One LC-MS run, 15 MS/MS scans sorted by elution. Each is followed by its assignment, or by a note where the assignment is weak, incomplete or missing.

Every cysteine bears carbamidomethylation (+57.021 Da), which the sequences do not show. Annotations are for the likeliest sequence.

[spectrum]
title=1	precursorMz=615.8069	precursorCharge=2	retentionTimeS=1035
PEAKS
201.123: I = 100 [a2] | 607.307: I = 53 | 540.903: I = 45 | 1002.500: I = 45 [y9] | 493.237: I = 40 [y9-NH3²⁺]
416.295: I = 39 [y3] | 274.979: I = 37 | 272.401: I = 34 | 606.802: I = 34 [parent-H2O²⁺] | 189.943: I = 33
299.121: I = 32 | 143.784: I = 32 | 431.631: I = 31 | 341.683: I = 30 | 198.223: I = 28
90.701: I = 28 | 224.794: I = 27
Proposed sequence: EVGNDNADIRK, probability 60%

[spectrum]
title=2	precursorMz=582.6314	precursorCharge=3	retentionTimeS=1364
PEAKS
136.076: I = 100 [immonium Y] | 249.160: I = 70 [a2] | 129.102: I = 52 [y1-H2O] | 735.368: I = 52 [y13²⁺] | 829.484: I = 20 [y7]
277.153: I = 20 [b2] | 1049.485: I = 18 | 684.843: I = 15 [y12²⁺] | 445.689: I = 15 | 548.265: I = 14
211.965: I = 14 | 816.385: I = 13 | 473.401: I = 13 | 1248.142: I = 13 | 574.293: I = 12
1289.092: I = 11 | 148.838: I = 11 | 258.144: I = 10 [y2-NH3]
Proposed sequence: YLTGTDEHGQKIQQK, probability 60%

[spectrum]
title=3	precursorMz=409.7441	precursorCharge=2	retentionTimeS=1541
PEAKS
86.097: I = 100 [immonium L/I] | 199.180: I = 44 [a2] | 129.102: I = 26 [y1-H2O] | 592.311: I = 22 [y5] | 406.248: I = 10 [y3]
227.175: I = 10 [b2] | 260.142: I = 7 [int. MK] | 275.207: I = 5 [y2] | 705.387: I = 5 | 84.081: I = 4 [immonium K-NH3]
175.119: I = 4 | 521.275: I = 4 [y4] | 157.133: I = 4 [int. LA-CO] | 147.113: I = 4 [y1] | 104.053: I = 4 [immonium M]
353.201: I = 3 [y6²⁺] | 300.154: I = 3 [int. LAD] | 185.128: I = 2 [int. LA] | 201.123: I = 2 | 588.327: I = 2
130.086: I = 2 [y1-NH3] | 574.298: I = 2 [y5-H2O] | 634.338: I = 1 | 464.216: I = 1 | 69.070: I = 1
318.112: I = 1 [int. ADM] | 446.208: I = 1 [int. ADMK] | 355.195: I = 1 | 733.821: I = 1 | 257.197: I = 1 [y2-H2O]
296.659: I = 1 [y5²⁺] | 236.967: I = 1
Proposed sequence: LLADMKK, probability 99%
PTMs: none
Bond coverage: 6 of 6
Residues the ladder does not order: none

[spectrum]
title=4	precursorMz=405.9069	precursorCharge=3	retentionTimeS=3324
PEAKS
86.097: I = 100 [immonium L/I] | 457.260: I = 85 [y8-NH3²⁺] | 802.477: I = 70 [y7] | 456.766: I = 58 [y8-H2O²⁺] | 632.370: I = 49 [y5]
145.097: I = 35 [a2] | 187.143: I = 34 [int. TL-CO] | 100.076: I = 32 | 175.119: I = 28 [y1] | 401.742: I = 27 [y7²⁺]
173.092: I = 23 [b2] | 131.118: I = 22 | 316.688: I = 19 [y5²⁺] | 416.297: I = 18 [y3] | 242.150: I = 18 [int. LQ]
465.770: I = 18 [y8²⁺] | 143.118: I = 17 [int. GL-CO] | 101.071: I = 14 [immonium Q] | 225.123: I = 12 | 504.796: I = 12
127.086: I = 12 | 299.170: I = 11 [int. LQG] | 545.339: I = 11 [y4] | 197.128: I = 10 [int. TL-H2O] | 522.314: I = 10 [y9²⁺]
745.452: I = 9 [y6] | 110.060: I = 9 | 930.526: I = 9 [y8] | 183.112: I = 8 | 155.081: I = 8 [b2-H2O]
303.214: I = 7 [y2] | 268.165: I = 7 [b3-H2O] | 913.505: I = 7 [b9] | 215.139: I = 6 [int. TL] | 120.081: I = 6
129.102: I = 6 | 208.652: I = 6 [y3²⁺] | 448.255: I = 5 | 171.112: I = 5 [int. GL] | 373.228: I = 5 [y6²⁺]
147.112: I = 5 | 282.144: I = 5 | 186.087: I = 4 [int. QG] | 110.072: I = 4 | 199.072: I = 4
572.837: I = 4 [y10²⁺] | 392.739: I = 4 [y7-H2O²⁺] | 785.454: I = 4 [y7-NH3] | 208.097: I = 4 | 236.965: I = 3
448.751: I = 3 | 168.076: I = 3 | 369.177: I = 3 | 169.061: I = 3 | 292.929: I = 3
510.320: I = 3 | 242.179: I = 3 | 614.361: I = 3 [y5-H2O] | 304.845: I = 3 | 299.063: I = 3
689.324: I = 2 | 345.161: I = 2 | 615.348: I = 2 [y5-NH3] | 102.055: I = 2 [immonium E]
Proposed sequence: ATLQGLSELKR, probability 99%
PTMs: none
Bond coverage: 10 of 10
Residues the ladder does not order: none

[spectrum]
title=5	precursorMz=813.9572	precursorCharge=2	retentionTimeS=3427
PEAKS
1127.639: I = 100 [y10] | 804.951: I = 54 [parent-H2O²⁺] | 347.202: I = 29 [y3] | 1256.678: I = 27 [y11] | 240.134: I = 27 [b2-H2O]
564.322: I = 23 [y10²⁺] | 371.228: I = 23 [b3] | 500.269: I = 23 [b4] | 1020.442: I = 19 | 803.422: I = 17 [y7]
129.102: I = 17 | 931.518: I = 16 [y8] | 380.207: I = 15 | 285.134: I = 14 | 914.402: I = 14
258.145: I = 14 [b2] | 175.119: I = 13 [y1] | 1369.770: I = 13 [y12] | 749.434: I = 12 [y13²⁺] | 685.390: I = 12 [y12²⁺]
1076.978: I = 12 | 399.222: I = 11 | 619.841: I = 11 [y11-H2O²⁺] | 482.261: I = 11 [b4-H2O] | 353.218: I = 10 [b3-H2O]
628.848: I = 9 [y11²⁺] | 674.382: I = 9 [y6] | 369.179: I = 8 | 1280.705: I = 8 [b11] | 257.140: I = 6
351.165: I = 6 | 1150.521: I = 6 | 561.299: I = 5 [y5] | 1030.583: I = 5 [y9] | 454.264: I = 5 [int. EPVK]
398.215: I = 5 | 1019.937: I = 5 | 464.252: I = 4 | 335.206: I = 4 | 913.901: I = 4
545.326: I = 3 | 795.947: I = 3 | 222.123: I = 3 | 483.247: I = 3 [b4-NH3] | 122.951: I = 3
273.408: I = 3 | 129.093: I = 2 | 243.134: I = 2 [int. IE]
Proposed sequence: EKIEPVKEIVDTAR, probability 99%
PTMs: none
Bond coverage: 11 of 13
Residues the ladder does not order: V10-D11, T12-A13

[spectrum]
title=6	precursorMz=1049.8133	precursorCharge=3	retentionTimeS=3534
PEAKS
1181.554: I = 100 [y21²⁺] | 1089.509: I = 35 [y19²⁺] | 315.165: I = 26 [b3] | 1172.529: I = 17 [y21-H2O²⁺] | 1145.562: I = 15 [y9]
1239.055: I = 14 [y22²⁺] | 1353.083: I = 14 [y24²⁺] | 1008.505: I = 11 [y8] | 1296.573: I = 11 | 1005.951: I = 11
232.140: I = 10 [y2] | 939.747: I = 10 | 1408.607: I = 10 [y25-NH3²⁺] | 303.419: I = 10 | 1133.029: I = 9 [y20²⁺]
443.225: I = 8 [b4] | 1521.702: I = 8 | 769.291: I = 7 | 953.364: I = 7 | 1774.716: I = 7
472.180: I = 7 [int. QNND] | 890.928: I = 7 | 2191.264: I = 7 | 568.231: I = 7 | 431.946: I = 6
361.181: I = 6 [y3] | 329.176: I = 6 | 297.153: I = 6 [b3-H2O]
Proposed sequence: NSLQNNDPSPATEEEGGYVHYQEKVEGR, probability 90%
PTMs: none
Bond coverage: 10 of 27
Residues the ladder does not order: N1-L3, P10-V19, Y21-V25, G27-R28

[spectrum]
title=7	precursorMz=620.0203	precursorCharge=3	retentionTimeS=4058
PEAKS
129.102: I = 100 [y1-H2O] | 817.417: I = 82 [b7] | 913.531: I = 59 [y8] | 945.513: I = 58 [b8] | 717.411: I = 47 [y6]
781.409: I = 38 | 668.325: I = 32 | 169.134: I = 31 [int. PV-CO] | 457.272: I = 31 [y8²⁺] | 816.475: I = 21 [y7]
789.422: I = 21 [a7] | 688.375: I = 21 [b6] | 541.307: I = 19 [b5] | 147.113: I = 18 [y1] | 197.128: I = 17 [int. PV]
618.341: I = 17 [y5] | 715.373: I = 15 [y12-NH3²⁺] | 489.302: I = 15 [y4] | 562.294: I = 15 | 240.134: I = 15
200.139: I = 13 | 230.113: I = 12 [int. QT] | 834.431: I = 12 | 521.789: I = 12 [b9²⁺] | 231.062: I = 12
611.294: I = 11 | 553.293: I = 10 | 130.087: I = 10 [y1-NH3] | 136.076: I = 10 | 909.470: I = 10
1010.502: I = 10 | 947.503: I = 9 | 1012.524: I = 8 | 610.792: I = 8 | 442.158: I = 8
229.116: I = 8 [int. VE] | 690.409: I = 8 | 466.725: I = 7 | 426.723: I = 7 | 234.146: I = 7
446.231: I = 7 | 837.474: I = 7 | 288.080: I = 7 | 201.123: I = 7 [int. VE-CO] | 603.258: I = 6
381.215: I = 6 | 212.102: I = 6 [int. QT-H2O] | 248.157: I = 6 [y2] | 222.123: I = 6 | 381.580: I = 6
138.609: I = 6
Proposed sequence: AARLEFEKPVVELQTK, probability 99%
PTMs: none
Bond coverage: 10 of 15
Residues the ladder does not order: A1-E5, L13-Q14
Likely also present: DDTQLDATFSK (2+), giving 231.062 b2; 234.146 y2; 553.293 y5; 668.325 y6; 781.409 y7; 909.470 y8

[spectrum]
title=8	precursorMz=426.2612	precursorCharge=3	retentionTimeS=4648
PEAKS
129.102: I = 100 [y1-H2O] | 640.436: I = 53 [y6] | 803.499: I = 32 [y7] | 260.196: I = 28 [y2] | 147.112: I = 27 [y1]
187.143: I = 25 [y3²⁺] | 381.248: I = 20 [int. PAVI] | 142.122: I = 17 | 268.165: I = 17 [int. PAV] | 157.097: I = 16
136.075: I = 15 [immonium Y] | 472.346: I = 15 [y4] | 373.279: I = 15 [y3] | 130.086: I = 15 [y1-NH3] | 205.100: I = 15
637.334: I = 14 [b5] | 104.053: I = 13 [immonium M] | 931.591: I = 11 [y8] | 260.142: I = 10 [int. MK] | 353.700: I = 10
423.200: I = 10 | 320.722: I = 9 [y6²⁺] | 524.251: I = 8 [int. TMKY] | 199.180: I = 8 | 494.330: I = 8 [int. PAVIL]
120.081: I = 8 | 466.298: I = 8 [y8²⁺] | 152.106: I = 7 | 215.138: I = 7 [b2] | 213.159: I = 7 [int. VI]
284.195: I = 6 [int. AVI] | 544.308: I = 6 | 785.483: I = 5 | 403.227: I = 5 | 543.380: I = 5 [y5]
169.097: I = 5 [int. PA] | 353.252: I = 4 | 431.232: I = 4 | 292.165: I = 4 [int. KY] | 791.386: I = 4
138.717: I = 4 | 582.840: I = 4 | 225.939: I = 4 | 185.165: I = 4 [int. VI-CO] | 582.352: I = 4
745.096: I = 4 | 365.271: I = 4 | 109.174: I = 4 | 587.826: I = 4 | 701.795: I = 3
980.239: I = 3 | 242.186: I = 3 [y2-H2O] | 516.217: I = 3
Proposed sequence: LTMKYPAVILK, probability 99%
PTMs: none
Bond coverage: 9 of 10
Residues the ladder does not order: L1-T2

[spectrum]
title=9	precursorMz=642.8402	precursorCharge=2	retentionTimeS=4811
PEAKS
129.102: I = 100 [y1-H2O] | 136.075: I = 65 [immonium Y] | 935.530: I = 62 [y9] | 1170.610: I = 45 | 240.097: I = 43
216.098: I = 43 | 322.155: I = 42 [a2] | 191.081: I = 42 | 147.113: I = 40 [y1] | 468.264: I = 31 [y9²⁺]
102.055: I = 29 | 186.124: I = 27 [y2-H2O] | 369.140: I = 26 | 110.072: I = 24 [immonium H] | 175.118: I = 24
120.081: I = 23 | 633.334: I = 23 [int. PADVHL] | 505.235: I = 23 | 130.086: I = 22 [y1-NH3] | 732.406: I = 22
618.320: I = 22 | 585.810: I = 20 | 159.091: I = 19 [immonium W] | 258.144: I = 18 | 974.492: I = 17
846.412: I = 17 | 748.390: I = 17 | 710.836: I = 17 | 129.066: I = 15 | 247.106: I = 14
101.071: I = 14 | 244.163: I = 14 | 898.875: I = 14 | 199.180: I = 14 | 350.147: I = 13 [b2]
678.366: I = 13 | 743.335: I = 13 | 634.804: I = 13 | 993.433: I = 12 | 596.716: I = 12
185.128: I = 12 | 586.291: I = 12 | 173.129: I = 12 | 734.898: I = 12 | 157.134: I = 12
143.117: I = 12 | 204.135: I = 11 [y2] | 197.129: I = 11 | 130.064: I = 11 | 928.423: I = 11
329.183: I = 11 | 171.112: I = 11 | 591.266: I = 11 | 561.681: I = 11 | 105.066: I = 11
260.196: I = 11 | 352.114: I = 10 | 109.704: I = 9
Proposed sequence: YWPADVHLVGK, probability 90%
PTMs: none
Bond coverage: 3 of 10
Residues the ladder does not order: Y1-W2, P3-V9

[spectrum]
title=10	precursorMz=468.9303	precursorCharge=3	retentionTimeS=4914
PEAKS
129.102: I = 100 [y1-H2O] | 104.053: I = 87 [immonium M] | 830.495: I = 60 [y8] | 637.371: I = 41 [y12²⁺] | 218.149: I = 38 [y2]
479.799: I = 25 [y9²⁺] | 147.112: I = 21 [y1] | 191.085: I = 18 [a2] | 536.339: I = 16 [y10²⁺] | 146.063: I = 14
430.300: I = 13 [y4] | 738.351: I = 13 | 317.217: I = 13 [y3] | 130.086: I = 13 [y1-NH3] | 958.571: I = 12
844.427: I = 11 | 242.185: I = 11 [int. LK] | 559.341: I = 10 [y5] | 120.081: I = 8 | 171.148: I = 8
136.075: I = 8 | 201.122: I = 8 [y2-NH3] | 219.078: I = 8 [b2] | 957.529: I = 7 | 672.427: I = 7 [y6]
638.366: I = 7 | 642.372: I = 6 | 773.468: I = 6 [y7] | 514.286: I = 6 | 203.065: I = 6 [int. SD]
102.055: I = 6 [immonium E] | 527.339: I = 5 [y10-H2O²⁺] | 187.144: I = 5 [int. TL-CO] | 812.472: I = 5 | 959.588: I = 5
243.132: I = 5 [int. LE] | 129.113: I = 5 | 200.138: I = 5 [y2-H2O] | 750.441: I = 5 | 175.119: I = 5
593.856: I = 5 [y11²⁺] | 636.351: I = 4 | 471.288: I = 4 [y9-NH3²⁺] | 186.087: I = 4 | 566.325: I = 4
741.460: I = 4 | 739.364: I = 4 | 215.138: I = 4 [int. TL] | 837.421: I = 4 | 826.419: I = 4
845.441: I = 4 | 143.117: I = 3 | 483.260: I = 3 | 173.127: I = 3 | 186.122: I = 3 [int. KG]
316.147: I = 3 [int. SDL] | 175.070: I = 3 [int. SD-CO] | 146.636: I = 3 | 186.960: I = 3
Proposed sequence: MSDLKGTLELVAK, probability 99%
PTMs: none
Bond coverage: 12 of 12
Residues the ladder does not order: none

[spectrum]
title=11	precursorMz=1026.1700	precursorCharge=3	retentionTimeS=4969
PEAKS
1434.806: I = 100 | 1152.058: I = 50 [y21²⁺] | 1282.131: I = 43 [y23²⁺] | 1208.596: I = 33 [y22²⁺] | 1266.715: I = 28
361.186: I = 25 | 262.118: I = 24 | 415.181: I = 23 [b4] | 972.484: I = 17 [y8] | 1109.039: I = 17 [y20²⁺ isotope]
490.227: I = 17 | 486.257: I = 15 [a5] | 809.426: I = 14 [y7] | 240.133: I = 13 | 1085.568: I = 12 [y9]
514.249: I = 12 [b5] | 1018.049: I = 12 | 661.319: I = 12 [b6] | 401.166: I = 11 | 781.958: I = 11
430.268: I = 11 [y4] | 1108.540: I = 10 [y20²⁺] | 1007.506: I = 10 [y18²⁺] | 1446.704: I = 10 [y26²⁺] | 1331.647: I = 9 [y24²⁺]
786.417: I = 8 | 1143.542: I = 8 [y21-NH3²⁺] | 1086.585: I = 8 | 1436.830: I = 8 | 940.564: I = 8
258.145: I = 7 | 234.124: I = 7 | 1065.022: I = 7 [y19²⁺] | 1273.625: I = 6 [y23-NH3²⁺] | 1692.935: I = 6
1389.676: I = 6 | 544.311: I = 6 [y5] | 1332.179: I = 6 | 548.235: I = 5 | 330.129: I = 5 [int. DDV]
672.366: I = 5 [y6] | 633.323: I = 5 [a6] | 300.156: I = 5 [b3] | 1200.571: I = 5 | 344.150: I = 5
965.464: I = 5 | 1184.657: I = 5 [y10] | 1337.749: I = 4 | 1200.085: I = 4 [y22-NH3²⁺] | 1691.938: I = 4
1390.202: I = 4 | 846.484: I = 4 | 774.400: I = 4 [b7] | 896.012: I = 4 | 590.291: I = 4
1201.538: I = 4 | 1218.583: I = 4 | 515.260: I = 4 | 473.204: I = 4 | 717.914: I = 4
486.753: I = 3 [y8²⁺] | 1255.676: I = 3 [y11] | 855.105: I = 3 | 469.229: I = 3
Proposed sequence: ALDDVFLSSDSSGRENQAVIYHQNPSVK, probability 99%
PTMs: none
Bond coverage: 17 of 27
Residues the ladder does not order: A1-L2, S11-Q17, P25-K28

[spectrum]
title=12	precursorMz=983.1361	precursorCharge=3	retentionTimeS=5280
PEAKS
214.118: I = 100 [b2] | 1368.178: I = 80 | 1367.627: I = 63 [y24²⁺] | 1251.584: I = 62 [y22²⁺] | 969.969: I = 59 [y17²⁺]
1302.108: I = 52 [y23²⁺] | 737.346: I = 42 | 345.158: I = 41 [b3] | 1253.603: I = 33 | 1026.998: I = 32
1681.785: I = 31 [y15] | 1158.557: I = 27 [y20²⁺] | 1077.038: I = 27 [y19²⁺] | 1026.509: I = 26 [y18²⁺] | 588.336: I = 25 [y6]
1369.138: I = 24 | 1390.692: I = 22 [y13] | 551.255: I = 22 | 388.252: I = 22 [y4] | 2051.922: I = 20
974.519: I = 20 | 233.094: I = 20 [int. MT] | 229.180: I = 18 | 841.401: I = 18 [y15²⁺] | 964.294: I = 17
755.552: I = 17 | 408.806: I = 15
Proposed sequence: NVMTGEYTIWAYQHSYTKGEAEGLAK, probability 90%
PTMs: none
Bond coverage: 11 of 25
Residues the ladder does not order: N1-V2, G5-E6, W10-A11, Y12-Q13, H14-E20, A21-E22, G23-K26

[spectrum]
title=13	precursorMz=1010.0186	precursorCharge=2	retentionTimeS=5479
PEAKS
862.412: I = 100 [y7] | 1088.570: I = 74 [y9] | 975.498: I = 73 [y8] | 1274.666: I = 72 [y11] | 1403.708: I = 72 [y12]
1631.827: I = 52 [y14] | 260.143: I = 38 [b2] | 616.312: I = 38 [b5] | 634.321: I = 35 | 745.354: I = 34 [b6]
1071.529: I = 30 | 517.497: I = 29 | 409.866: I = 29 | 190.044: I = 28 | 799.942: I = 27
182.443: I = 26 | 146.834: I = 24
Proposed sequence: MKQDIESVLISEEEIQK, probability 90%
PTMs: none
Bond coverage: 7 of 16
Residues the ladder does not order: M1-K2, D4-I5, S7-V8, S11-K17

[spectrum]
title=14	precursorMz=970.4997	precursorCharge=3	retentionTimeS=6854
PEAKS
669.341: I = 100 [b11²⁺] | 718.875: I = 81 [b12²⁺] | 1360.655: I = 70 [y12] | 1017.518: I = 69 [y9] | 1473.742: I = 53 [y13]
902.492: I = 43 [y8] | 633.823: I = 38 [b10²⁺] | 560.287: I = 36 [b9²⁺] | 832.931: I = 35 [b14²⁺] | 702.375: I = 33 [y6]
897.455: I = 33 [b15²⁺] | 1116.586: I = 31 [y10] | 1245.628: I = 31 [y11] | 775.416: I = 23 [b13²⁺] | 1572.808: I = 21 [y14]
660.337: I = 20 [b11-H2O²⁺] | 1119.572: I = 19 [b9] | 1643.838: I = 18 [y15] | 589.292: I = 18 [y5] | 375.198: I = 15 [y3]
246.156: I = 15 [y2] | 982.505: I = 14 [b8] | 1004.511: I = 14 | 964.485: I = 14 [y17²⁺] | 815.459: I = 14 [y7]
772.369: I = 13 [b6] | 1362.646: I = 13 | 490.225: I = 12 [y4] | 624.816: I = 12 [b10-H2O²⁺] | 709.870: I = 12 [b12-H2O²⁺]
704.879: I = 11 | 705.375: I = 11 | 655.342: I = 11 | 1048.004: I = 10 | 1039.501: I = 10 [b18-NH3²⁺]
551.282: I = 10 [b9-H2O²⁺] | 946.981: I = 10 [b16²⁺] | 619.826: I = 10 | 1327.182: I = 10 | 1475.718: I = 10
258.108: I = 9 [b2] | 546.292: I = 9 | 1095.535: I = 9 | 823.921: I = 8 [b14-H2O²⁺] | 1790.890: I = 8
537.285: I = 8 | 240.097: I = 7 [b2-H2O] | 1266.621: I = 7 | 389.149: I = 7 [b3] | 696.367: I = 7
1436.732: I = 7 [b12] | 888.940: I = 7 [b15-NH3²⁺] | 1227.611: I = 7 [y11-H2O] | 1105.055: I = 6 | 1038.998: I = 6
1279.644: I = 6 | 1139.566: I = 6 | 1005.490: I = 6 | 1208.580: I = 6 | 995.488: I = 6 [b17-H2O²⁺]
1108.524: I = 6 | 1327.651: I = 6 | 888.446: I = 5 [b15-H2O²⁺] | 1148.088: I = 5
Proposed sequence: EQMVQRPLHFAVIDEVDSILVDEAR, probability 99%
PTMs: none
Bond coverage: 19 of 24
Residues the ladder does not order: E1-Q2, V4-R6, P7-L8, A24-R25

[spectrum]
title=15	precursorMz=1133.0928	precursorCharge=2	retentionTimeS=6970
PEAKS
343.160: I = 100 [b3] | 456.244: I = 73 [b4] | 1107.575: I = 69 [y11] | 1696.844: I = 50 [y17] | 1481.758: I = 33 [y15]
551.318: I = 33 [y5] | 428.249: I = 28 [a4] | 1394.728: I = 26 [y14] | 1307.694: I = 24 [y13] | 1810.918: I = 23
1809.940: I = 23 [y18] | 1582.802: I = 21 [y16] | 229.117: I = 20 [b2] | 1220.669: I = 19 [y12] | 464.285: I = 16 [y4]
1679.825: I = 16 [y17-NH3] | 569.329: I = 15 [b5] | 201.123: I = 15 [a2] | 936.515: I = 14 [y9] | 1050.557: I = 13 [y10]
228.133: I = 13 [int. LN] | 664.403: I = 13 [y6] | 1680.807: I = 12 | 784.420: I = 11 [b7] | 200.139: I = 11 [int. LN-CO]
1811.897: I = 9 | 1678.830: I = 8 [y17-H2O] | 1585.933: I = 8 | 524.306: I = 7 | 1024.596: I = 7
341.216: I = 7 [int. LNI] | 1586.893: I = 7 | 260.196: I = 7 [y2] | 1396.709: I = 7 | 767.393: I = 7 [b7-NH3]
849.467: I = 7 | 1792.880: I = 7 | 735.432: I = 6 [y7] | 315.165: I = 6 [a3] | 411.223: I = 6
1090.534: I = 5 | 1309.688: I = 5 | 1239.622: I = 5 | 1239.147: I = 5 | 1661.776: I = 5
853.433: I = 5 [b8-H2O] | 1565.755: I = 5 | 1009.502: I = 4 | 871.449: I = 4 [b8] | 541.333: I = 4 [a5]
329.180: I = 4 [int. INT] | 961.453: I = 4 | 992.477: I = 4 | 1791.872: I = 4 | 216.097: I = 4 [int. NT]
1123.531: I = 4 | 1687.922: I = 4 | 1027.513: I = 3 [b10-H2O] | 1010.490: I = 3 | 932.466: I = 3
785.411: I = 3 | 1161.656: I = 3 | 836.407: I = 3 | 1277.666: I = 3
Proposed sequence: DLNIINTSSSIGNSNALSGFLK, probability 99%
PTMs: none
Bond coverage: 17 of 21
Residues the ladder does not order: D1-L2, S14-N15, G19-F20, L21-K22

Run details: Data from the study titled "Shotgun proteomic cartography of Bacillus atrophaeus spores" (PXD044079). The sample is from Bacillus atrophaeus ATCC 9372. Conditions of this sample: strain: ATCC 9372; material: spores; extract: SDS-PAGE single band, trypsin digest. The proteins were cleaved with trypsin. The spectra were recorded on Q Exactive HF.